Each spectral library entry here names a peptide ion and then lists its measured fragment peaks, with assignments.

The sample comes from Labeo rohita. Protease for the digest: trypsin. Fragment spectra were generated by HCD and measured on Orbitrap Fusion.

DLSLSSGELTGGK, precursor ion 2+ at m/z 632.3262
mz[101.070]=50
mz[102.054]=39 Imm-E
mz[110.070]=64
mz[120.079]=171
mz[129.101]=253 y1-H2O
mz[130.085]=57 y1-NH3
mz[136.074]=167
mz[143.116]=105
mz[147.111]=74 y1
mz[155.080]=41
mz[157.096]=36
mz[159.090]=47
mz[173.127]=286
mz[173.463]=137
mz[173.482]=182
mz[175.117]=66
mz[183.111]=71
mz[187.142]=188 int(LT-CO)
mz[193.096]=43
mz[199.179]=132
mz[201.121]=999 a2
mz[201.143]=54
mz[204.132]=51 y2
mz[211.105]=41 b2-H2O
mz[214.296]=38
mz[215.137]=120 int(LT)
mz[229.116]=370 b2
mz[261.154]=194 y3
mz[283.141]=40
mz[288.151]=61 a3
mz[298.137]=328 b3-H2O
mz[316.149]=239 b3
mz[329.188]=41
mz[362.201]=164 y4
mz[381.199]=40
mz[382.191]=52
mz[411.221]=59 b4-H2O
mz[418.710]=58
mz[460.719]=44
mz[474.228]=96
mz[475.282]=67 y5
mz[520.310]=76
mz[525.767]=123
mz[530.240]=43
mz[538.749]=201
mz[656.372]=47
mz[661.344]=170 y7
mz[662.358]=47
mz[734.321]=55
mz[735.323]=71
mz[739.370]=45
mz[748.379]=272 y8
mz[817.392]=52 y9-H2O
mz[823.352]=39
mz[835.407]=781 y9
mz[846.408]=43
mz[847.404]=63
mz[948.491]=209 y10
mz[993.440]=95
mz[1035.521]=418 y11
mz[1037.486]=92
mz[1048.506]=71
mz[1050.519]=62
mz[1227.974]=42
Assignment confidence: 99%

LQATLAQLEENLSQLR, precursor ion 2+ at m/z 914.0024
mz[120.080]=122
mz[129.101]=74
mz[131.117]=47
mz[136.074]=165
mz[143.117]=44
mz[147.075]=54
mz[147.112]=67
mz[159.089]=59
mz[162.904]=43
mz[169.095]=43
mz[173.473]=999
mz[175.119]=73 y1
mz[180.645]=55
mz[193.766]=47
mz[199.106]=46
mz[199.177]=76
mz[202.080]=64
mz[242.148]=235 b2
mz[268.164]=93
mz[313.183]=137 b3
mz[396.221]=106 b4-H2O
mz[514.259]=63
mz[589.189]=57
mz[623.040]=55
mz[700.140]=55
mz[730.422]=54 y6
mz[852.373]=81
mz[859.473]=115
mz[864.429]=82
mz[870.394]=241
mz[988.493]=224 y8
mz[990.525]=93
mz[1101.577]=199 y9
mz[1216.528]=71
mz[1224.593]=71
mz[1229.631]=202 y10
mz[1300.676]=414 y11
mz[1330.573]=68
mz[1414.779]=91
mz[1585.832]=101 y14
Assignment confidence: 99%